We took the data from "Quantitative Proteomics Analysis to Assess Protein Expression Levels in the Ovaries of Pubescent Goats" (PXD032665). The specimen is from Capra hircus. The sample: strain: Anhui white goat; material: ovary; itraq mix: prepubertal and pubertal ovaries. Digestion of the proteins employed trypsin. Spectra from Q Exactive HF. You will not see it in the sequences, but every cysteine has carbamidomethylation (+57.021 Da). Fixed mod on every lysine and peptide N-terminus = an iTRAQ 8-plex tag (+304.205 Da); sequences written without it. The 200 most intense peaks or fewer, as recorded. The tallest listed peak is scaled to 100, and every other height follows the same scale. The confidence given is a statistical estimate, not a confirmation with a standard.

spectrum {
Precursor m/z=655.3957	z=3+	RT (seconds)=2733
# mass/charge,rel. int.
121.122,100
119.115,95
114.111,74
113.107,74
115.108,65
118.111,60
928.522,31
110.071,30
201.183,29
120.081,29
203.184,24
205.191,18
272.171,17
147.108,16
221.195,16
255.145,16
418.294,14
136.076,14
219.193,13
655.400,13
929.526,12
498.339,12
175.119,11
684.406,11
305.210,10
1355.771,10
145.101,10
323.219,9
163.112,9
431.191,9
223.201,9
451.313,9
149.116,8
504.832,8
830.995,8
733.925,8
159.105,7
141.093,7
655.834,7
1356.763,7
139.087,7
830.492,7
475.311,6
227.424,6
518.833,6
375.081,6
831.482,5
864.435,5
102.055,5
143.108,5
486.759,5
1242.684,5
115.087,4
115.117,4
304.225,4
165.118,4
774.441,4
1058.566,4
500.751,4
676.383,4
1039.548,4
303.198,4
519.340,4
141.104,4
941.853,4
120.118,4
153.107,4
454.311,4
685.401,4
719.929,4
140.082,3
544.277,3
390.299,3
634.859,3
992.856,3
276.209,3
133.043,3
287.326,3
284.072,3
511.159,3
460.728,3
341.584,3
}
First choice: LGKEPFGEIIPR (0.99)
Modifications: only the fixed ones
Molecular formula: C77[13C]14H150N22[15N]2O23
Precursor error: -3.2 ppm
Explained intensity: 61%
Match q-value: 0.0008
Observed mass: 1963.165 Da
Fragment annotation: 102.055: imm(E), 113.107: tag reporter, 114.111: tag reporter, 115.108: tag reporter, 115.117: tag reporter, 118.111: tag reporter, 119.115: tag reporter, 120.118: tag reporter, 121.122: tag reporter, 175.119: y1, 255.145: y2-NH3, 272.171: y2, 305.210: intact tag, 390.299: a1, 418.294: b1, 431.191: int. EPFG, 454.311: b3++, 475.311: b2, 498.339: y4, 518.833: b4++, 544.277: int. PFGEI, 655.400: prec+++, 684.406: y6, 733.925: b8++, 831.482: y7, 928.522: y8, 929.526: y8 M+1, 1039.548: y9-H2O